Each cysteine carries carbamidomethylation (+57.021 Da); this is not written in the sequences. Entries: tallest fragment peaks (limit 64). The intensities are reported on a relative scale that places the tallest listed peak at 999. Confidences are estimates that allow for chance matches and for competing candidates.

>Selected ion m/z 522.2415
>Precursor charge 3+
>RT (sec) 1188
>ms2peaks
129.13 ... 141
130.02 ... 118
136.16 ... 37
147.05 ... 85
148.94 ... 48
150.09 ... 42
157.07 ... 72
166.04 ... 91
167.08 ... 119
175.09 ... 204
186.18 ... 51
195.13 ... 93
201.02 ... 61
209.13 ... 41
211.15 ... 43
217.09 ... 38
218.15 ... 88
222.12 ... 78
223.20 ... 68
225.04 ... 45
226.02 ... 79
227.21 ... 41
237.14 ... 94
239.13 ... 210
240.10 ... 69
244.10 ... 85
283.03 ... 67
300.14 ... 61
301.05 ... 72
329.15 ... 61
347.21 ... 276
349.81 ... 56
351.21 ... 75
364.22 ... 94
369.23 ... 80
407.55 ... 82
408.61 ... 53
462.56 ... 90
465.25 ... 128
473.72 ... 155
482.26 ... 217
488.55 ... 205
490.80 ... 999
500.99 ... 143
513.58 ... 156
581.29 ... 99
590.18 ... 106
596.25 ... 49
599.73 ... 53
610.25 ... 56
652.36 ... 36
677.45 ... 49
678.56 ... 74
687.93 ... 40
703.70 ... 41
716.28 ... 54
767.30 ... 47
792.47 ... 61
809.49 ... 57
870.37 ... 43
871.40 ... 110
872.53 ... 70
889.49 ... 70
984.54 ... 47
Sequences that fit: {"THENVIGSHQDGDR": "99%"}
Formula: C62H97N23O25; Precursor error: +0.0 ppm; Bond coverage: 7 of 13; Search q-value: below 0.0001; From protein: Pyridine nucleotide-disulfide oxidoreductase dimerization region (gorA, I7G0D4); Position in protein: 231-244; Species: Mycolicibacterium smegmatis; Neutral mass: 1563.703 Da; Residues whose order the peaks leave open: T1-H2, E3-N4, G7-S8, H9-D11, G12-D13
Marked peaks: 175.09 y1 | 211.15 a2 | 239.13 b2 | 347.21 y3 | 364.22 y6^2 | 465.25 b4-NH3 | 482.26 b4 | 488.55 b9^2 or y13^3 | 581.29 b5 | 871.40 y8 | 872.53 y8+i | 984.54 y9

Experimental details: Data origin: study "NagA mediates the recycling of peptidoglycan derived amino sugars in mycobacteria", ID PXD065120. Species of origin: Mycolicibacterium smegmatis. Sample conditions: material: whole cells; medium: Middlebrook 7H9; time: mid-exponential phase (OD600 0.8); genotype: nagA deletion mutant. Digestion protease: trypsin. Data acquired on Orbitrap Fusion. Low-resolution MS/MS; allow 0.5 m/z on fragment masses.